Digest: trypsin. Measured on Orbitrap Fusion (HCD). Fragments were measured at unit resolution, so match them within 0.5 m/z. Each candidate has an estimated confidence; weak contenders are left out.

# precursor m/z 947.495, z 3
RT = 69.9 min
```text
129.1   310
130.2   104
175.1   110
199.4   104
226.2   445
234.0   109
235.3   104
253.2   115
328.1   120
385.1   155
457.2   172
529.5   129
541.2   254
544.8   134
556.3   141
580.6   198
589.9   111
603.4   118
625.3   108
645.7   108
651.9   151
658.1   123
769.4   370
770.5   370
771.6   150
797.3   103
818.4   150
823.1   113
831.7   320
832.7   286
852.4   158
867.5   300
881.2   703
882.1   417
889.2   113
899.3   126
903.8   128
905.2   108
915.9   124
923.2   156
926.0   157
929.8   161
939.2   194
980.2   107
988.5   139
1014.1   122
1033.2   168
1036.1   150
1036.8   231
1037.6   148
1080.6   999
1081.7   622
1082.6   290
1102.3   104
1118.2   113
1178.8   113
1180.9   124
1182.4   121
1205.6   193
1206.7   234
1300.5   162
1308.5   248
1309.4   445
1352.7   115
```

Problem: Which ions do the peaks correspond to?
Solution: y1 = 175.1 | b2 = 226.2 | y7²⁺ = 385.1 | b5 = 541.2 | b11²⁺ = 603.4 | b12²⁺ = 651.9 | y7 = 769.4 | y15²⁺ = 818.4 | b15²⁺ = 831.7 | b16²⁺ = 881.2 | b17²⁺ = 929.8 | b18²⁺ = 980.2 | b19²⁺ = 1036.8 | y10 = 1080.6 | y10 iso1 = 1081.7 | b11 or b23²⁺ = 1205.6 | y12 or y24²⁺ = 1308.5

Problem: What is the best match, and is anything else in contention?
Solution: PKTTLDDLALHPDDEVPTLPAAVQQR
Confidence: high, 99%
Also possible: none